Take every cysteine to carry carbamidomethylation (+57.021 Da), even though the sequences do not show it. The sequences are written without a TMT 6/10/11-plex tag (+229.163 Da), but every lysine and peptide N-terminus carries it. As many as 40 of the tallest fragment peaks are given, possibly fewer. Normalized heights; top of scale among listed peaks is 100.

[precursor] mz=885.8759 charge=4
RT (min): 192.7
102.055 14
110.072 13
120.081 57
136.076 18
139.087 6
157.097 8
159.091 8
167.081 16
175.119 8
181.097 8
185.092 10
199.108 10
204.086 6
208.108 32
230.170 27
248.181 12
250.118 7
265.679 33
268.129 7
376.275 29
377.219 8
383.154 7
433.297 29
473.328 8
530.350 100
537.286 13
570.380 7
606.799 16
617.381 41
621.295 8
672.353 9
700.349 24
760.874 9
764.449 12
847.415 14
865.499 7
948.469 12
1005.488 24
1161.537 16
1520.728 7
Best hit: GYSYFTGSS[Phospho]PPLS[Phospho]PS[Phospho]TPSES[Phospho]PTFSPGK
Match confidence: speculative
Could also be: GYSYFTGSS[Phospho]PPLS[Phospho]PS[Phospho]T[Phospho]PSESPTFSPGK, speculative; GYSYFTGS[Phospho]SPPLS[Phospho]PS[Phospho]TPSES[Phospho]PTFSPGK, speculative; GYSYFTGSS[Phospho]PPLS[Phospho]PS[Phospho]TPS[Phospho]ESPTFSPGK, speculative
These differ only in where the modification sits.
Annotated peaks, taking the likeliest candidate: [(530.350, "y3"), (120.081, "F immonium"), (617.381, "y4"), (265.679, "y3²⁺"), (376.275, "y1"), (433.297, "y2"), (230.170, "cleaved tag"), (1005.488, "b7"), (700.349, "b4"), (136.076, "Y immonium"), (167.081, "int PS-H2O"), (1161.537, "b9-H3PO4"), (847.415, "b5"), (102.055, "E immonium"), (537.286, "b3"), (764.449, "y5"), (948.469, "b6"), (199.108, "int TP"), (185.092, "int PS"), (672.353, "a4"), (157.097, "int PS-CO"), (181.097, "int TP-H2O"), (865.499, "y6")]

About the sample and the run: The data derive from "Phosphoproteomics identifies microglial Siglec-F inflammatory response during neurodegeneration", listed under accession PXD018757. In terms of species, the sample is from Mus musculus. Sample details: method: TMT labelled, phosphopeptide enrichment, LC-MS/MS. The protease used was trypsin. The fragmentation method was HCD.